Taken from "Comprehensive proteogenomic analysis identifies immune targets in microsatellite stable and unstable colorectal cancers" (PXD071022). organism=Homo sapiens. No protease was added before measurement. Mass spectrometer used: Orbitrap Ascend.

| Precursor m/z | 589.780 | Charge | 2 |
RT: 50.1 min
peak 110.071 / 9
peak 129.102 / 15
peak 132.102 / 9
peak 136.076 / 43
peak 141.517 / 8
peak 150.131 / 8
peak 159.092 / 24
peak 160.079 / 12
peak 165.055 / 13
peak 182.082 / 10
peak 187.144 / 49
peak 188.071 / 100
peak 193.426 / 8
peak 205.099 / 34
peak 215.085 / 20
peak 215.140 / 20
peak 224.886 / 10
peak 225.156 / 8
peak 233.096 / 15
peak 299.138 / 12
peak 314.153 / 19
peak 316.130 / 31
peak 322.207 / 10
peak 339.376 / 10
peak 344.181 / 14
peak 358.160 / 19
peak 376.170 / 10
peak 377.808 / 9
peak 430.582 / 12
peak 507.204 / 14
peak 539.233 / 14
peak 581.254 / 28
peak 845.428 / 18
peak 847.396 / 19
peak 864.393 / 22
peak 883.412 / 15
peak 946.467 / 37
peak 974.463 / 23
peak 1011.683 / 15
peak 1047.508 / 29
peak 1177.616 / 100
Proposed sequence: MTVKEQQEW
Confidence in the match: almost certain, 99%
Other candidates: none
Modifications: none | Chemical formula: C51H79N13O17S | Calculated monoisotopic mass: 1177.5438 Da | Intensity explained: 30% | Source protein: SNW domain-containing protein 1 (SNW1, Q13573) | Observed mass: 1177.545 Da
Annotated peaks: 205.099 (y1) | 847.396 (y6) | 946.467 (y7) | 1047.508 (y8) | 233.096 (b2) | 845.428 (b7) | 974.463 (b8) | 316.130 (y2-H2O) | 215.085 (b2-H2O) | 314.153 (b3-H2O) | 159.092 (imm W)